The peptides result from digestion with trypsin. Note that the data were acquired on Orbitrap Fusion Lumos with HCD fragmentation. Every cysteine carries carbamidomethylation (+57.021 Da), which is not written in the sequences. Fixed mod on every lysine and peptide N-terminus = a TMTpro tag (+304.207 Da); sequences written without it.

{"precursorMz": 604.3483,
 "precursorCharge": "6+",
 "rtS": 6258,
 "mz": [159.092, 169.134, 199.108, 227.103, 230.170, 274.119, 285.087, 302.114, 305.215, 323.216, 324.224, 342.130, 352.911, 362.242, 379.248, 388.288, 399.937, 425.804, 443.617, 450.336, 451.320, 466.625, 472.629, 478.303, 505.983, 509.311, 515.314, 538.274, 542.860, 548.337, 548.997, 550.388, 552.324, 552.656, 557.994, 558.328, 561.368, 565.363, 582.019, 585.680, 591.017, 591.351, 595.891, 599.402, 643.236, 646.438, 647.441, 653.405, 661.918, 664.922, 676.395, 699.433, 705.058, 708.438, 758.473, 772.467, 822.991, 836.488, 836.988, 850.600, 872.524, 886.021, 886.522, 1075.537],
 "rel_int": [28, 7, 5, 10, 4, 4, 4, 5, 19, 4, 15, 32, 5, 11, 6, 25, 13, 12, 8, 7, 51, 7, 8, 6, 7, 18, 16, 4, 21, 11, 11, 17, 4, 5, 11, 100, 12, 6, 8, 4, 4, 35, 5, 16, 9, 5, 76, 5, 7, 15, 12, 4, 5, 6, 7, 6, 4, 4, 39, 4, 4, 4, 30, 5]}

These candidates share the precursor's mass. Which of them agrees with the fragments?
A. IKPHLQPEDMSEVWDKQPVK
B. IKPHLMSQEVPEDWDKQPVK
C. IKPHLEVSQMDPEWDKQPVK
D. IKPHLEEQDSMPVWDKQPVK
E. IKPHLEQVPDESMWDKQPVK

Answer: B, IKPHLMSQEVPEDWDKQPVK. Ion matches (b and y): 12 for A, 22 for B, 14 for C, 12 for D and 12 for E.

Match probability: 99%
Annotated peaks:
| m/z | ion |
|---|---|
| 451.320 | y1 |
| 550.388 | y2 |
| 647.441 | y3 |
| 324.224 | y3²⁺ |
| 661.918 | y6²⁺ |
| 850.600 | b2 |
| 425.804 | b2²⁺ |
| 542.860 | b4²⁺ |
| 362.242 | b4³⁺ |
| 599.402 | b5²⁺ |
| 399.937 | b5³⁺ |
| 664.922 | b6²⁺ |
| 443.617 | b6³⁺ |
| 708.438 | b7²⁺ |
| 472.629 | b7³⁺ |
| 772.467 | b8²⁺ |
| 515.314 | b8³⁺ |
| 836.988 | b9²⁺ |
| 558.328 | b9³⁺ |
| 886.522 | b10²⁺ |
| 591.351 | b10³⁺ |
| 705.058 | b13³⁺ |
| 758.473 | y4-NH3 |
| 595.891 | y5-NH3²⁺ |
| 653.405 | y6-NH3²⁺ |
| 699.433 | b7-H2O²⁺ |
| 199.108 | int PE-CO |
| 227.103 | int PE |
| 274.119 | int DW-CO |
| 302.114 | int DW |
| 342.130 | int PED |
| 548.337 | int DK |
| 561.368 | int KQ |
| 643.236 | int PEDWD |
| 676.395 | int DKQ |
| 1075.537 | int PEDWDK |
| 159.092 | immonium W |
| 305.215 | tag ion |